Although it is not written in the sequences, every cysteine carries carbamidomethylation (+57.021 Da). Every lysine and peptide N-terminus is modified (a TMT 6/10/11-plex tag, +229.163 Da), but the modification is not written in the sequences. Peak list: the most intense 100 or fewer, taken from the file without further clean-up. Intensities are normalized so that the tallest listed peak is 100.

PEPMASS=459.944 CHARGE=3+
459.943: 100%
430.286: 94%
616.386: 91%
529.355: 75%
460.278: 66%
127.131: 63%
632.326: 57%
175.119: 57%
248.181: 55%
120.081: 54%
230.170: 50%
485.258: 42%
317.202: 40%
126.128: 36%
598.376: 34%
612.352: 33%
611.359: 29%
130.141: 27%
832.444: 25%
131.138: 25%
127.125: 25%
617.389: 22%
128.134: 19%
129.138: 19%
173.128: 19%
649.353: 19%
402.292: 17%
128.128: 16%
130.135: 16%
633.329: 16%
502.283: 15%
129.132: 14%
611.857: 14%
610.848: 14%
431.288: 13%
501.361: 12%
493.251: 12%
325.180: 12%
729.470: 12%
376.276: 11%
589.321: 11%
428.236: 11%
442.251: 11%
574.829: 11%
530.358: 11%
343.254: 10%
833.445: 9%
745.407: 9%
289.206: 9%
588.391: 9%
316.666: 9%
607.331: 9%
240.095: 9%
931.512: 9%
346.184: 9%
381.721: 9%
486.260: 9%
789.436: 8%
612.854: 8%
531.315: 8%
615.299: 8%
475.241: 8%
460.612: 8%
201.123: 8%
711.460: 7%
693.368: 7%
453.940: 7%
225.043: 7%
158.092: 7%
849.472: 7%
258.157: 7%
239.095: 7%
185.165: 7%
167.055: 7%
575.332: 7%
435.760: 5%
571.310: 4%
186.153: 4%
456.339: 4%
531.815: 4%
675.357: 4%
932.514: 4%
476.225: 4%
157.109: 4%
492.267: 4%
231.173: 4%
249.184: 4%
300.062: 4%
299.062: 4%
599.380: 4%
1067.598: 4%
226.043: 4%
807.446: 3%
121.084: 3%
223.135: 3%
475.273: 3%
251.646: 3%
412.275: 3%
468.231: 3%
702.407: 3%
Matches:
#1 SLVSIFGNRR [99%]
Formula: C58[13C]4H105N18[15N]O16 | Calculated monoisotopic mass: 1376.8091 Da | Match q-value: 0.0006 | Protein match: Peroxiredoxin-5, mitochondrial (PRDX5, P30044) | Protein's organism: Homo sapiens | Neutral mass: 1376.810 Da | Specificity: one end was not made by the enzyme
Peak assignments:
Imm-F 120.081
Imm-F iso1 121.084
reporter ion 126.128
reporter ion 127.125
reporter ion 127.131
reporter ion 128.128
reporter ion 128.134
reporter ion 129.132
reporter ion 129.138
reporter ion 130.135
reporter ion 130.141
reporter ion 131.138
y1-H2O 157.109
y1-NH3 158.092
internal SI-CO 173.128
y1 175.119
internal SI 201.123
y3^2 223.135
whole tag 230.170
whole tag iso1 231.173
y4^2 251.646
a1 289.206
y5-NH3^2 316.666
b1 317.202
y5^2 325.180
y6^2 381.721
a2 402.292
b2-H2O 412.275
y3-NH3 428.236
b2 430.286
b2 iso1 431.288
parent-H2O^3 453.940
parent^3 459.943
parent^3 iso1 460.278
parent^3 iso2 460.612
internal FGNR 475.241
y4-NH3 485.258
y4-NH3 iso1 486.260
a3 501.361
y4 502.283
b3 529.355
b3 iso1 530.358
y9^2 531.315
y9^2 iso1 531.815
a4 588.391
b4-H2O 598.376
b4-H2O iso1 599.380
b4 616.386
b4 iso1 617.389
y5-NH3 632.326
y5-NH3 iso1 633.329
y5 649.353
b5-H2O 711.460
b5 729.470
y6-NH3 745.407
y7-NH3 832.444
y7-NH3 iso1 833.445
y7 849.472
y8-NH3 931.512
y8-NH3 iso1 932.514

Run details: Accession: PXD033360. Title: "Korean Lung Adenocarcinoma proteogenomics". Species sampled: Homo sapiens. Experimental condition: material: lung tissue; clinical group: never-smoker lung adenocarcinoma without EGFR or ALK alteration; extract: tryptic peptides, high-pH reversed-phase fraction, global proteome; fraction: 10. Protease for the digest: trypsin. Measured on Q Exactive (HCD).